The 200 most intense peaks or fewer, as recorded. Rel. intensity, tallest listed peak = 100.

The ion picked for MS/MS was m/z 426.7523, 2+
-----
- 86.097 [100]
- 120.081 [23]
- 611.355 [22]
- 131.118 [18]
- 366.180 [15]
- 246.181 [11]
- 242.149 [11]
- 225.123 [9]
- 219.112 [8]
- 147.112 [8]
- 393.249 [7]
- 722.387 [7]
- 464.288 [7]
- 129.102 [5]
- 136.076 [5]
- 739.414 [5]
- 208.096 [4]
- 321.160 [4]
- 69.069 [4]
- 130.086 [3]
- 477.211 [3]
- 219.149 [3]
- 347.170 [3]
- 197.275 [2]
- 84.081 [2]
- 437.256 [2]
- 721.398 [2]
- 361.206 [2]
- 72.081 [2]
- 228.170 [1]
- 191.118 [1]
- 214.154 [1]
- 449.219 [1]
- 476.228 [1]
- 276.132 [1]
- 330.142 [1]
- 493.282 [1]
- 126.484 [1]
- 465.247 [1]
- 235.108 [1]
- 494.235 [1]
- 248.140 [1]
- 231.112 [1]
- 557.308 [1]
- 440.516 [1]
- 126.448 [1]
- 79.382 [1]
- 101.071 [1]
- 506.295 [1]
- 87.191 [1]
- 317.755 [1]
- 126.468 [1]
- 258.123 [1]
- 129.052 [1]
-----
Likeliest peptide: IQFAFVK (very strong, 99%)
Mods: none
Monoisotopic mass: 851.4905 Da
Precursor mass error: -0.6 ppm
Intensity explained: 80%
Backbone bonds with an ion: 6 of 6
From protein: Uncharacterized protein (SMACR_08461, A0A8S8ZEN4)
Organism: Sordaria macrospora
Precursor neutral mass: 851.490 Da
Order not shown by the fragments: none
Ions assigned: {"72.081": "V immonium", "84.081": "K-NH3 immonium", "86.097": "L/I immonium", "101.071": "Q immonium", "120.081": "F immonium", "129.102": "y_1-H2O", "130.086": "y_1-NH3", "147.112": "y_1", "191.118": "internal-FA-CO", "214.154": "a_2", "219.112": "internal-FA", "225.123": "b_2-NH3", "228.170": "y_2-H2O", "242.149": "b_2", "246.181": "y_2", "248.140": "internal-QF-CO", "276.132": "internal-QF", "347.170": "internal-QFA", "366.180": "internal-FAF", "393.249": "y_3", "464.288": "y_4", "465.247": "internal-FAFV", "611.355": "y_5", "722.387": "y_6-NH3", "739.414": "y_6"}

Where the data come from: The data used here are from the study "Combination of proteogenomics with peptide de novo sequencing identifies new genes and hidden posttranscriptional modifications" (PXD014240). Species sampled: Sordaria macrospora. Recorded for this sample: strain: R19027 (wild type); genotype: wild type; genome: PRJNA391581; material: mycelium; time: 7 days; medium: BMM liquid medium; method: trypsin digestion, pH 8. The sample was digested using trypsin.